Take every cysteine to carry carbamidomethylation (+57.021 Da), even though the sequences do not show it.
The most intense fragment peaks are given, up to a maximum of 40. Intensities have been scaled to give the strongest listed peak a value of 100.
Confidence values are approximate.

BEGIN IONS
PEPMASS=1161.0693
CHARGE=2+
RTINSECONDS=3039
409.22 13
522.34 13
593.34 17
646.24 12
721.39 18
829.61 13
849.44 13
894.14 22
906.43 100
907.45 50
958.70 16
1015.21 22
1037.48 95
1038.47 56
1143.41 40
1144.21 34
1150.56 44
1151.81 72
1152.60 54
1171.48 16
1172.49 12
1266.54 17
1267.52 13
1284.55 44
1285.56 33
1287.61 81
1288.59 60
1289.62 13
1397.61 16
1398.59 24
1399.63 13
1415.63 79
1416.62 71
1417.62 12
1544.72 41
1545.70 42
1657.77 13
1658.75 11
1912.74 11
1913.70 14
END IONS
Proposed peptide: EYLEEIEQHLMGQQALFSR (prob. 99%)
Monoisotopic mass: 2320.1158 Da
Cleavages seen: 14 of 18
Labelled peaks: y3 409.22; y4 522.34; y5 593.34; y6 721.39; y7 849.44; y8 906.43; y9 1037.48; y10 1150.56; y11 1287.61; y13 1544.72; y14 1657.77; y14^2+ 829.61; y15^2+ 894.14; y16^2+ 958.70; y17^2+ 1015.21; b9 1171.48; b10 1284.55; b16 1912.74; b5-H2O 646.24; b10-H2O 1266.54; b11-H2O 1397.61; b11-NH3 1398.59; y12 or b11 1415.63; precursor-H2O^2+ 1151.81; y8 isotope 907.45; y9 isotope 1038.47; b9 isotope 1172.49; b10 isotope 1285.56; y11 isotope 1288.59; b11-NH3 isotope 1399.63; y13 isotope 1545.70; y14 isotope 1658.75; b16 isotope 1913.70

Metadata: Conditions of this sample: run type: standard; material: synthetic tryptic peptide pool. Note that the data were acquired on Orbitrap Fusion ETD with CID fragmentation. Fragment m/z values are accurate only to about 0.5. Source: synthetic peptides.